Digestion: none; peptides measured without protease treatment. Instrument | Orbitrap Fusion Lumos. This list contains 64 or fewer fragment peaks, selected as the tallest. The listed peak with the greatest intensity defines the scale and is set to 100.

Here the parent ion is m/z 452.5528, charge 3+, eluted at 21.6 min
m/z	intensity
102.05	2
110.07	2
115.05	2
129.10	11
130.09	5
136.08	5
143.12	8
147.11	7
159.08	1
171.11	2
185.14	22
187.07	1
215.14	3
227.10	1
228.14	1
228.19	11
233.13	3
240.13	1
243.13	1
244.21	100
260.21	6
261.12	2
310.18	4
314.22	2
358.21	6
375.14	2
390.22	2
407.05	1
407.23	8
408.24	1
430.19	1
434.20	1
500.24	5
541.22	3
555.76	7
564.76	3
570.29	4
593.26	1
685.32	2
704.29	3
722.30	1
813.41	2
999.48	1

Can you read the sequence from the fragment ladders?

Precursor at m/z 452.5528 and 3+, hence neutral mass 1354.637 Da.

Here is the y series, read from the C-terminus and starting from water plus a proton (19.018):
y1 147.11: +128.09 = K
y2 310.18: +163.07 = Y
y3 407.23: +97.05 = P
y4 570.29: +163.06 = Y
y5 685.32: +115.03 = D
y6 813.41: +128.09 = K
y 999.48: +186.07 = a gap (could be W, or A + D, or E + G, in either order)
The gap from the last y ion to the whole peptide (MH+) is 356.16, which corresponds to an open gap

From a start of one proton (1.007), the b ions read from the N-terminal end:
b 115.05: +114.04 = tentatively N, or G + G
b 228.14: +113.09 = L/I

Joining the ladders at b 228.14 and y 999.48: 129.03 = E

Reading, N- to C-terminus: (114.04 Da)LE(186.07 Da)KDYPYK (unresolved stretches are given as masses). Read L as L or I.

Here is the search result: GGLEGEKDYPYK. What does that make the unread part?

GG weighs 114.043, for the gap of 114.04.
GE weighs 186.064, for the gap of 186.07.
Its calculated mass is 1354.640 Da, and the precursor gives 1354.637.

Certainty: 99%
Labelled peaks: 147.11 -> y1, 310.18 -> y2, 407.23 -> y3, 570.29 -> y4, 685.32 -> y5, 813.41 -> y6, 999.48 -> y8, 500.24 -> y8²⁺, 564.76 -> y9²⁺, 115.05 -> b2, 228.14 -> b3, 129.10 -> y1-H2O, 130.09 -> y1-NH3, 555.76 -> y9-H2O²⁺, 430.19 -> int(GEKD), 102.05 -> immonium E, 136.08 -> immonium Y